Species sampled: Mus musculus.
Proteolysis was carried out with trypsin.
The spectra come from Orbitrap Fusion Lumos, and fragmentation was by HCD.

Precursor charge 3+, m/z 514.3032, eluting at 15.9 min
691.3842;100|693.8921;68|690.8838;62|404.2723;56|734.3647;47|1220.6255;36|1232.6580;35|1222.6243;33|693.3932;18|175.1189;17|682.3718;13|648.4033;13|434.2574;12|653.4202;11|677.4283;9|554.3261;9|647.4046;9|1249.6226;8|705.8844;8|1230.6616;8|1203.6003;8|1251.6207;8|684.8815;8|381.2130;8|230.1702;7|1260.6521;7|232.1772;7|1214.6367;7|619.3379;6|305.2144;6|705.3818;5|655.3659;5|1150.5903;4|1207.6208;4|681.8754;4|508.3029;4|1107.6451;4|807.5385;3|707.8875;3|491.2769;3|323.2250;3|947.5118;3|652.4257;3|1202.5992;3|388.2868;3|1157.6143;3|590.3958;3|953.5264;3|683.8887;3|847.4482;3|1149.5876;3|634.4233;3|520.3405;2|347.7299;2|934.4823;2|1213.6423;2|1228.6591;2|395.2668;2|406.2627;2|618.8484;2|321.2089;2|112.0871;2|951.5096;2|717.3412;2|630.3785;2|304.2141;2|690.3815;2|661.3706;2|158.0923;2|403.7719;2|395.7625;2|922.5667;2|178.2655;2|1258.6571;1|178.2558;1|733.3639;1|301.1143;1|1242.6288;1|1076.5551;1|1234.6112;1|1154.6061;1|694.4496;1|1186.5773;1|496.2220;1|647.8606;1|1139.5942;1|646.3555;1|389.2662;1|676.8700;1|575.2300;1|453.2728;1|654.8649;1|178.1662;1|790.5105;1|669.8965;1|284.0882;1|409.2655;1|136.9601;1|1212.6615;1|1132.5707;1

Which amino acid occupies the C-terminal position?
That is arginine (R).

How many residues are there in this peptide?
Residue count: 8.

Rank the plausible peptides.
(tmtpro)-EGQDISK(tmtpro)R (0.99)

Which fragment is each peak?
175.1189 y1, 304.2141 y2++, 694.4496 y3, 347.7299 y3++, 807.5385 y4, 404.2723 y4++, 922.5667 y5, 1107.6451 y7, 554.3261 y7++, 434.2574 b1, 491.2769 b2, 619.3379 b3, 734.3647 b4, 847.4482 b5, 934.4823 b6, 683.8887 b7++, 158.0923 y1-NH3, 590.3958 y2-NH3, 677.4283 y3-NH3, 790.5105 y4-NH3, 395.2668 y4-H2O++, 395.7625 y4-NH3++, 453.2728 y5-NH3++, 717.3412 b4-NH3, 406.2627 a1, 508.3029 p-H2O+++, 301.1143 int(GQD), 112.0871 imm(R-NH3), 305.2144 whole tag

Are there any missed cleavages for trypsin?
1 in total, after K7.

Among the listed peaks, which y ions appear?
y1, y2, y3, y4, y5 and y7.